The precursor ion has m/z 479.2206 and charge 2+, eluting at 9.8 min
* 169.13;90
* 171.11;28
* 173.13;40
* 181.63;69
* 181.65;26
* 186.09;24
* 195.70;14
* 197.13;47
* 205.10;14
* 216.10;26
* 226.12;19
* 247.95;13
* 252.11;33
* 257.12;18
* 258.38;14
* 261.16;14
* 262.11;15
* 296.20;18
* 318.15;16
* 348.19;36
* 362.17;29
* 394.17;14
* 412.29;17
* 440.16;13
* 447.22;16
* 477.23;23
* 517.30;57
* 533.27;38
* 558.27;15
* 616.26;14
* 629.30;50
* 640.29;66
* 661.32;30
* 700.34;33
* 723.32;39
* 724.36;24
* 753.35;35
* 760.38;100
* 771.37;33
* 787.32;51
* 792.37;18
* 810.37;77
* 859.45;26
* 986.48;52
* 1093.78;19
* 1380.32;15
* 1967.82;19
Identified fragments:
261.16  y2+ +NK
348.19  y3+ +S
477.23  y4+ +E
640.29  y5+ +Y
787.32  y6+ +M[+15.9949]
394.17  y6++
171.11  b2+ +GL
318.15  b3+ +M[+15.9949]
362.17  y6-CH4SO++
447.22  prec-CH4SO++
Call: GLM[+15.9949]YESNK
Confidence in the match: 99%
Modified residues: oxidation on M3
Formula: C40H64N10O15S
Precursor mass error: -0.7 ppm
Matched intensity: 20%
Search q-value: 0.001
Protein match: Uncharacterized protein YML020W (YML020W, Q03722)
Taxon: Saccharomyces cerevisiae
Neutral mass: 956.427 Da

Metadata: Sample source (organism): Saccharomyces cerevisiae. Recorded for this sample: strain: BY4741; material: isolated vacuoles; genotype: vps35 deletion; time: stationary phase. The protease used was trypsin. The mass spectrometer used was Orbitrap Eclipse, with HCD as the fragmentation method.